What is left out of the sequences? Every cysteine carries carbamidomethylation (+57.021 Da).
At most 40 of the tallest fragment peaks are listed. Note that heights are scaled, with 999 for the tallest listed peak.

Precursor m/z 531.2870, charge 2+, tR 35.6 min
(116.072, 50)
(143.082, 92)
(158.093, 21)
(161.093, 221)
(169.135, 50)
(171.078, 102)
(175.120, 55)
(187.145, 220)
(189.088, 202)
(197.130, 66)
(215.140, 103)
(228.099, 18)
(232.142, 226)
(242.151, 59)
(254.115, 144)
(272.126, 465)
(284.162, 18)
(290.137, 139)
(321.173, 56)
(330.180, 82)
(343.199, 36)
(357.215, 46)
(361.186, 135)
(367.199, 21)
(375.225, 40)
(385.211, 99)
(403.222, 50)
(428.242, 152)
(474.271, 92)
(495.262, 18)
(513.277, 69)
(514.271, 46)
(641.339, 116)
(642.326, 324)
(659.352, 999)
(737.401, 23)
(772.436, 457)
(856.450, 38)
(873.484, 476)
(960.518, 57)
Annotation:
  659.352 y(6)
  873.484 y(8)
  272.126 b(3)-H2O
  772.436 y(7)
  642.326 y(6)-NH3
  232.142 y(2)
  161.093 a(2)
  187.145 TL-CO internal
  189.088 b(2)
  428.242 y(8)-H2O^2
  290.137 b(3)
  361.186 y(3)
  641.339 y(6)-H2O
  215.140 TL internal
  171.078 b(2)-H2O
  385.211 b(4)-H2O
  474.271 y(4)
  330.180 y(6)^2
  197.130 TL-H2O internal
  242.151 LQ internal
  960.518 y(9)
  321.173 y(6)-H2O^2
  175.120 y(1)
  403.222 b(4)
  514.271 y(5)-NH3
  375.225 a(4)
  343.199 TLQ internal
  158.093 y(1)-NH3
Ranking: {"TSTLQGLEGR": "99%"}
Modifications: none | Chemical formula: C43H76N14O17 | Backbone bonds with an ion: 8 of 9 | Protein match: Centrosomal protein 43 (CEP43, O95684)

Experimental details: Organism: Homo sapiens. Fragmentation type: HCD.